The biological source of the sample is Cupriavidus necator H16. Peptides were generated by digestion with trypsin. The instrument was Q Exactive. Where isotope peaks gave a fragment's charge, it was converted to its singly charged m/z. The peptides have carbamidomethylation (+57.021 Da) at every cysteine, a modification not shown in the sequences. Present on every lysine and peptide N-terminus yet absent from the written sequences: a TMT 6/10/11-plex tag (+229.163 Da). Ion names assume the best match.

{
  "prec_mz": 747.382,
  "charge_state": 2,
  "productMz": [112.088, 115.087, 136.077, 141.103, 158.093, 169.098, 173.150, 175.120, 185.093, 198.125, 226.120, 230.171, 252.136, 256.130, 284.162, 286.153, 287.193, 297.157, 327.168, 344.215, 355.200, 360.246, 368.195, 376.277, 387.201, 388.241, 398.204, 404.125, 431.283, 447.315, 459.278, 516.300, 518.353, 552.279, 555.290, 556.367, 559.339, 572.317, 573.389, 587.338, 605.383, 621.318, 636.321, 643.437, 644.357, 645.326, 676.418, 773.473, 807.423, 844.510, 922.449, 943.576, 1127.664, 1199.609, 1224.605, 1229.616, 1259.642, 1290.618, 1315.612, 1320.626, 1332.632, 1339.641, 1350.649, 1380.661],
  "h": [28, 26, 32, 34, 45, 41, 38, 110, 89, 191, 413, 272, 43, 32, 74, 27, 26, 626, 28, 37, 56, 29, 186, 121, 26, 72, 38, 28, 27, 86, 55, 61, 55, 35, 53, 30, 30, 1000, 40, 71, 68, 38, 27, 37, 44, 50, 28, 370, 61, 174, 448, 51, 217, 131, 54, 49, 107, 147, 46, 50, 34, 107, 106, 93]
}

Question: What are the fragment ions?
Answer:
175.12	y1
572.32	y6
287.19	b1
388.24	b2
459.28	b3
516.30	b4
587.34	b5
644.36	b6
807.42	b7
922.45	b8
158.09	y1-NH3
286.15	y3-NH3
387.20	y4-NH3
555.29	y6-NH3
360.25	a2
431.28	a3
559.34	a5
327.17	internal-PATG
398.20	internal-PATGA
112.09	imm R-NH3
136.08	imm Y
230.17	intact tag

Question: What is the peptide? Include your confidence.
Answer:
1) GTAGAGYDPATGAR [99%]

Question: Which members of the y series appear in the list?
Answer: y1 and y6.

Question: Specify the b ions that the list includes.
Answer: b1, b2, b3, b4, b5, b6, b7 and b8.

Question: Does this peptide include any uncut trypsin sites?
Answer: No missed cleavages.